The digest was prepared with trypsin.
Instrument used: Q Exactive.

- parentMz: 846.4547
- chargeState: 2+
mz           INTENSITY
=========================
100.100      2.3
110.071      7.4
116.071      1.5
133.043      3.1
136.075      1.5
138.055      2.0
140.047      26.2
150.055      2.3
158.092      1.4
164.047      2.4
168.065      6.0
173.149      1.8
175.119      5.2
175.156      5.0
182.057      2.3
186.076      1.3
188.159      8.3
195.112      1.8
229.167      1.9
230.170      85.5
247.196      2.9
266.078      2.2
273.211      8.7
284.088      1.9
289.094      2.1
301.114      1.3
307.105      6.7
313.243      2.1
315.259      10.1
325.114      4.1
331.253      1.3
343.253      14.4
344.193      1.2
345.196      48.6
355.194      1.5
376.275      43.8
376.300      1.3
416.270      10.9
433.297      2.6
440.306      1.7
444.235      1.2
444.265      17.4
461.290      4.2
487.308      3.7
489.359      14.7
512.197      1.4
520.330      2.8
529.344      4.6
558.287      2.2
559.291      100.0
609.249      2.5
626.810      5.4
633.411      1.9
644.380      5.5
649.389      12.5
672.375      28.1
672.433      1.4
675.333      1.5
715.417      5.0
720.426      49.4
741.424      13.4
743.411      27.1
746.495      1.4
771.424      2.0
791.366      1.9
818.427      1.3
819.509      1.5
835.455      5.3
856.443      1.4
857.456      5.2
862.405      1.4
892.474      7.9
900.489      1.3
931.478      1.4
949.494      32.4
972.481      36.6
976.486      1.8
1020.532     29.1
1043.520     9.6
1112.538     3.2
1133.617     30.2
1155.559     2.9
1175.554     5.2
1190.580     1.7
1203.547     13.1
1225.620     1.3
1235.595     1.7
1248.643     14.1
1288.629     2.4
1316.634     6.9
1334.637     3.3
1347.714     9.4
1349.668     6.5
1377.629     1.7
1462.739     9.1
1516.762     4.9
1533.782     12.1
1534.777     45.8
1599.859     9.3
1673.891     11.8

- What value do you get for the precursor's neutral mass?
  (m/z − 1.00728) × 2 = 1690.895 Da.

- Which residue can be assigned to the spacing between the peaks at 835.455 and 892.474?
  Subtraction gives 57.019, which matches the residue mass of glycine (G) (57.021).

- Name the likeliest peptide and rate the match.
  [+229.1629]-DVDLAGGDAC[+57.0215]LK[+229.1629]
Estimated confidence: 99%

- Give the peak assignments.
  133.043 = C(cam) immonium; 230.170 = whole tag; 301.114 = internal AGGD; 345.196 = b1; 376.275 = y1; 416.270 = a2; 444.265 = b2; 489.359 = y2; 559.291 = b3; 644.380 = a4; 649.389 = y3; 672.375 = b4; 715.417 = a5; 720.426 = y4; 743.411 = b5; 818.427 = y5-NH3; 835.455 = y5; 857.456 = b7; 892.474 = y6; 931.478 = y7-H2O; 949.494 = y7; 972.481 = b8; 1020.532 = y8; 1043.520 = b9; 1133.617 = y9; 1175.554 = a10; 1203.547 = b10; 1248.643 = y10; 1288.629 = a11; 1316.634 = b11; 1347.714 = y11

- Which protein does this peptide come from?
  Trypsin-containing gene product A (trypsin A, A0A1T4JH19), residues 230 to 241.

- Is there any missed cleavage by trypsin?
  Missed cleavages: none.

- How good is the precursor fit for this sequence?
  The computed m/z is 846.4556; the error is therefore -1.0 ppm.